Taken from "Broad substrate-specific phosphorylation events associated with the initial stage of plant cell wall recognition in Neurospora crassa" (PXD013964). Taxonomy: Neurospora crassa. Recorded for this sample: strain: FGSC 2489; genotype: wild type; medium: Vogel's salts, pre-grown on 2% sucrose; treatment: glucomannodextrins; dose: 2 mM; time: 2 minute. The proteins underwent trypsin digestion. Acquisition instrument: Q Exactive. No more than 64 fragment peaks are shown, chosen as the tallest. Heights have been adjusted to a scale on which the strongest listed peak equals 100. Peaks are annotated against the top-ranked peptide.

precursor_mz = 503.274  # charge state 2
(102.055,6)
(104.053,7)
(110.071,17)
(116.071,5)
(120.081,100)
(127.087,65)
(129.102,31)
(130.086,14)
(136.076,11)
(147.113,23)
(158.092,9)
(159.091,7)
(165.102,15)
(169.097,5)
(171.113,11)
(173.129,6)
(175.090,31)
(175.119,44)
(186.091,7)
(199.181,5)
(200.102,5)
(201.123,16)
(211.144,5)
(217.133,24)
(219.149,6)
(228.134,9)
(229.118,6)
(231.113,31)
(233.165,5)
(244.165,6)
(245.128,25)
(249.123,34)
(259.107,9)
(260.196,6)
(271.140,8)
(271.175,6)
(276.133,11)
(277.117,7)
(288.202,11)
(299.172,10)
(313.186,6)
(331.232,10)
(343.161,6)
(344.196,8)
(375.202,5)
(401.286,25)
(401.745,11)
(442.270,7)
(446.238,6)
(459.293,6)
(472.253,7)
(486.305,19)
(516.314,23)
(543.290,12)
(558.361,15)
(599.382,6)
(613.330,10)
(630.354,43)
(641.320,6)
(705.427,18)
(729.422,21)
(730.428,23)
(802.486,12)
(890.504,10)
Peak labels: 175.12 is y(1) +R, 288.20 is y(2) +L, 401.29 is y(3) +L, 516.31 is y(4) +D, 630.35 is y(5) +N, 729.42 is y(6) +V, 277.12 is b(2) +EF, 158.09 is y(1)-NH3, 271.18 is y(2)-NH3, 613.33 is y(5)-NH3, 259.11 is b(2)-H2O, 102.06 is a(1), 249.12 is a(2), 343.16 is int. NDL, 120.08 is immonium F
Peptide call: EFVNDLLR [99%]
Theoretical neutral mass: 1004.5291 Da
Matched intensity: 36%
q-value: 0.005
From protein: Pre-mRNA-splicing factor cwc15 (NCU00335, Q7RZM9)